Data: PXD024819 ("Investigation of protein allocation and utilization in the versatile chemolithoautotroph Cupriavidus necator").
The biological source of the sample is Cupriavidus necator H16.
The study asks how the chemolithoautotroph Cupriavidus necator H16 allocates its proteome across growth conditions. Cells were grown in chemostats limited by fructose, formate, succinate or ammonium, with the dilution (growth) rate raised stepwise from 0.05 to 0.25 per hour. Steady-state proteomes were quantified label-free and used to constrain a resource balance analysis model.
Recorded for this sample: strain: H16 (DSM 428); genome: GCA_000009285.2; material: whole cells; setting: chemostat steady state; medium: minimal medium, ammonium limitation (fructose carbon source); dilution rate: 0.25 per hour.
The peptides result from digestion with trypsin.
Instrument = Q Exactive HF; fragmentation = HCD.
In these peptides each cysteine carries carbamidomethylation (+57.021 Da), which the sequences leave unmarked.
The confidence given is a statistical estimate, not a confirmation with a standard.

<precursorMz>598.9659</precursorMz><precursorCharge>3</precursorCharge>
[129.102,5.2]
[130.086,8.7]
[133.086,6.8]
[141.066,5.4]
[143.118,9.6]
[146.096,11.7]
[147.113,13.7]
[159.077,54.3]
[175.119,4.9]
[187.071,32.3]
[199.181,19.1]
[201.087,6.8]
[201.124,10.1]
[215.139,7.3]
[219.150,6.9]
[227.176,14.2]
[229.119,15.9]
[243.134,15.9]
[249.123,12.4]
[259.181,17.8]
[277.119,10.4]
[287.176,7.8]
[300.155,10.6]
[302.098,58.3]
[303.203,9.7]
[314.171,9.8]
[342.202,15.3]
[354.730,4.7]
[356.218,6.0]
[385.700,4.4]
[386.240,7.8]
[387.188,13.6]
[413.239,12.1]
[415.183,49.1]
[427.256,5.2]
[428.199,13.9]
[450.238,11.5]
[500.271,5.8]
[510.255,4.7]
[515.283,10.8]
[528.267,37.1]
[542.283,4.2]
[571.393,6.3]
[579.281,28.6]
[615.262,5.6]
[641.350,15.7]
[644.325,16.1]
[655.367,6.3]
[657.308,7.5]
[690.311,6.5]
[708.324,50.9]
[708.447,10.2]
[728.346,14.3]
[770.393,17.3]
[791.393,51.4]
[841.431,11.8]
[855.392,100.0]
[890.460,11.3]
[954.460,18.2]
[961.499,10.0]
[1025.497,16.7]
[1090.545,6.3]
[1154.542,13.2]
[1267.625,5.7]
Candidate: DADLIIEAVFEEM[Oxidation]GVK
Chance of being right: 0.99
Alternative assignments: none in contention
Mods: oxidation on M13
Formula: C79H127N17O28S
Monoisotopic mass: 1793.8757 Da
Precursor error: +0.1 ppm
Matched intensity: 87%
Cleavages seen: 13 of 15
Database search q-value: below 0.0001
Source protein: 3-hydroxyacyl-CoA dehydrogenase (H16_A1526, Q0KBG3)
Taxon: Cupriavidus necator
Observed mass: 1793.876 Da
Fragment ions: 129.102 is y1-H2O, 130.086 is y1-NH3, 147.113 is y1, 159.077 is a2, 187.071 is b2, 199.181 is LI-CO internal, 201.087 is EA internal, 201.124 is DL-CO internal, 215.139 is IE-CO internal, 227.176 is LI internal, 229.119 is DL internal, 243.134 is IE internal, 249.123 is FE-CO internal, 277.119 is FE internal, 300.155 is ADL internal, 302.098 is b3, 303.203 is y3, 314.171 is IEA internal, 342.202 is DLI internal, 356.218 is IIE internal, 386.240 is y4-CH4SO, 387.188 is a4, 413.239 is ADLI internal, 415.183 is b4, 427.256 is IIEA internal, 428.199 is y7++, 450.238 is y4, 500.271 is a5, 510.255 is b5-H2O, 515.283 is y5-CH4SO, 528.267 is b5, 579.281 is y5, 641.350 is b6, 644.325 is y6-CH4SO, 690.311 is y6-H2O, 708.324 is y6, 770.393 is b7, 791.393 is y7-CH4SO, 841.431 is b8, 855.392 is y7, 890.460 is y8-CH4SO, 954.460 is y8, 961.499 is y9-CH4SO, 1025.497 is y9, 1090.545 is y10-CH4SO, 1154.542 is y10, 1267.625 is y11